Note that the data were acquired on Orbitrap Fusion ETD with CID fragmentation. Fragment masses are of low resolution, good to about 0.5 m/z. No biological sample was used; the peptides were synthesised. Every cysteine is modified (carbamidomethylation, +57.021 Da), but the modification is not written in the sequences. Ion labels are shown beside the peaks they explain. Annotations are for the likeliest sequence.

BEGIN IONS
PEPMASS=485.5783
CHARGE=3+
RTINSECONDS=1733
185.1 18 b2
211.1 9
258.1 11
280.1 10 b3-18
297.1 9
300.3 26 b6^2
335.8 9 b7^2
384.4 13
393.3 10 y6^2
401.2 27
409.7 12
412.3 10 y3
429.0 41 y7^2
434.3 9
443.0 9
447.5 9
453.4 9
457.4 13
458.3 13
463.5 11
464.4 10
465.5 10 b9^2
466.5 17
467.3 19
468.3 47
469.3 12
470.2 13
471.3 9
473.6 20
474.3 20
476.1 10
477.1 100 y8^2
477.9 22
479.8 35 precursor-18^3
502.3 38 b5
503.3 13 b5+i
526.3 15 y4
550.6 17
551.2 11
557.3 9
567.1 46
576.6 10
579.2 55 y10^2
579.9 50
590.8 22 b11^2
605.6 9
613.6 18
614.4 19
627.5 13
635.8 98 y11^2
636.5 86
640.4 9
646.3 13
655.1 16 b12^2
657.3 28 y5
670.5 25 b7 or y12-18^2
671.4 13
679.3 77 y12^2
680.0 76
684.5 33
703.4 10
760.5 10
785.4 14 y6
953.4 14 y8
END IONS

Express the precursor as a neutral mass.
1453.713 Da, calculated as (m/z − 1.00728) × 3.

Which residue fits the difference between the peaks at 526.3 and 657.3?
Between the peaks lies a gap of 131.0, matching methionine (M), for which the residue mass is 131.0.

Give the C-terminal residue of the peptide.
It is lysine (K).

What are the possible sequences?
PSLGFPAQMNHQK, 99%

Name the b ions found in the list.
b2, b5, b6, b7, b9, b11 and b12.